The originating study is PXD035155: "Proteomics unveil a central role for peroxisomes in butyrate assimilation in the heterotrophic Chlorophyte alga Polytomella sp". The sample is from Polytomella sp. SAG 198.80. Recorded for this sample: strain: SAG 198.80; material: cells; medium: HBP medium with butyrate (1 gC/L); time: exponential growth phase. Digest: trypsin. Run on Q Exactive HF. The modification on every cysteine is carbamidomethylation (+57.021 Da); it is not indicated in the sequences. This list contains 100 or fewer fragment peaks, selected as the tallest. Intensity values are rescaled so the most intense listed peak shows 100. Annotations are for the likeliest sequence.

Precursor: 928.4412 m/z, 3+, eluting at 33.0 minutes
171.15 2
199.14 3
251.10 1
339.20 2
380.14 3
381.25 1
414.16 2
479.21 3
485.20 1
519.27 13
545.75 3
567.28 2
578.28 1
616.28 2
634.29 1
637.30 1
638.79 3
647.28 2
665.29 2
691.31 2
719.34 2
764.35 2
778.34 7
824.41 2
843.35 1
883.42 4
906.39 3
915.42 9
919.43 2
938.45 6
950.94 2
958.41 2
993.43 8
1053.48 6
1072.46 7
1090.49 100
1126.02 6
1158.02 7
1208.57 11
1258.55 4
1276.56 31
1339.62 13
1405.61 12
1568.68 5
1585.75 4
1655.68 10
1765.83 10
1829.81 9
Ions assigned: 567.28 is y5 | 824.41 is y7 | 938.45 is y8 | 1208.57 is y11 | 1339.62 is y12 | 1585.75 is y14 | 1829.81 is y16 | 915.42 is y16^2 | 950.94 is y17^2 | 199.14 is b2 | 883.42 is y16-64^2 | 381.25 is b4-18 | 171.15 is a2
Top candidate: VVISAPSNDAPM(+15.99)FVMGVNNEKYDAAK
Conf.: probable, 90%
Close rivals: n/a
Modifications: oxidation on M12; Chemical formula: C121H191N31O40S2; Calculated monoisotopic mass: 2782.3306 Da; Mass error: -10.4 ppm; Cleavages seen: 9 of 25; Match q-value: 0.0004